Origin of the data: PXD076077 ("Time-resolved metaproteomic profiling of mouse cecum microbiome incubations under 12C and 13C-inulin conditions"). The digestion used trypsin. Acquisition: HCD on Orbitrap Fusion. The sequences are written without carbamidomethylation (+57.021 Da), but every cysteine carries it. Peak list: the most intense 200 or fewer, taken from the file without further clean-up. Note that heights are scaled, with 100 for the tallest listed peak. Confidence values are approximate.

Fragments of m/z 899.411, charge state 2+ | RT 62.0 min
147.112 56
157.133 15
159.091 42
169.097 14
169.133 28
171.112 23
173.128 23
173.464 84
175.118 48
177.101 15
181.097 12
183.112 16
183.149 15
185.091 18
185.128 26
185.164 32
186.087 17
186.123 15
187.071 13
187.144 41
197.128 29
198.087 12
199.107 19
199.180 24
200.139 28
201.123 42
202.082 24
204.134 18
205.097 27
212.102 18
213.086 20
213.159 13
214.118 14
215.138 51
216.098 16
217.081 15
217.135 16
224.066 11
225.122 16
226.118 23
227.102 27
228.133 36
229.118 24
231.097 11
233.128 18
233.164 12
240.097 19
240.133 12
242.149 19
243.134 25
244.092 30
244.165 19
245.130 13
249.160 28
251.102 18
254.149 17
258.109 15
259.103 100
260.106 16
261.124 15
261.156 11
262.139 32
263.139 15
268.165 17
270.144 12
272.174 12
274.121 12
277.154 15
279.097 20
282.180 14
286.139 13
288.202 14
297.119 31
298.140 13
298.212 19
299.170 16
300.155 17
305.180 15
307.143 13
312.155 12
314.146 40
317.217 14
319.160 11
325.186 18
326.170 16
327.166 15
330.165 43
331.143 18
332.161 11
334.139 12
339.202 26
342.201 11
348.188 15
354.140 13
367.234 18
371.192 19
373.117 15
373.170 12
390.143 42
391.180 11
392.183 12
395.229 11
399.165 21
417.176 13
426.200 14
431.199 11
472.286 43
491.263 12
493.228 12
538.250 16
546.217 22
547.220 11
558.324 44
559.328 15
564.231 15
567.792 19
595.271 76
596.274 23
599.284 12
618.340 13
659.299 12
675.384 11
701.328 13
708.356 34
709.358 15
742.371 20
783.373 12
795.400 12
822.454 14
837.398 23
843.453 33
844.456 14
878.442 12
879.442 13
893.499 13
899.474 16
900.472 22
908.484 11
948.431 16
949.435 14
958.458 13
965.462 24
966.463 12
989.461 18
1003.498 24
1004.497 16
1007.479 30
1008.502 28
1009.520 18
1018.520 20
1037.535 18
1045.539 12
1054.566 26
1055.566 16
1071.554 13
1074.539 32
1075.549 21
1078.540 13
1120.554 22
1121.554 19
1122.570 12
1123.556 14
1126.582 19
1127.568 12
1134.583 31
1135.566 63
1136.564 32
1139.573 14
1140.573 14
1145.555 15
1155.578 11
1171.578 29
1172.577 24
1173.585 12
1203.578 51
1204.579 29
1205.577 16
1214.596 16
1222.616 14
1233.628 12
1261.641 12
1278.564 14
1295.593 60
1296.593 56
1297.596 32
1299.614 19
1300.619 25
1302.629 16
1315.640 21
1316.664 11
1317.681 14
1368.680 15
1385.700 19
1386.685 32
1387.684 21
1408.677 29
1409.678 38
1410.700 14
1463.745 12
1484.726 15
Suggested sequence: SNGMICGLQEIGFEDK (99%)
Calculated mass: 1796.8073 Da; Residues whose order the peaks leave open: S1-N2
Peak identities: 147.11 = y1, 262.14 = y2, 391.18 = y3, 538.25 = y4, 595.27 = y5, 708.36 = y6, 837.40 = y7, 965.46 = y8, 1078.54 = y9, 1135.57 = y10, 1295.59 = y11, 1408.68 = y12, 202.08 = b2, 259.10 = b3, 390.14 = b4, 373.17 = y3-H2O, 948.43 = y8-NH3, 1278.56 = y11-NH3, 373.12 = b4-NH3, 299.17 = internal GLQ, 300.16 = internal EIG, 331.14 = internal ICG, 334.14 = internal GFE, 371.19 = internal LQE, 260.11 = b3 isotope, 596.27 = y5 isotope, 709.36 = y6 isotope, 949.44 = y8-NH3 isotope, 966.46 = y8 isotope, 1136.56 = y10 isotope, 1296.59 = y11 isotope, 1297.60 = y11 2nd isotope, 1409.68 = y12 isotope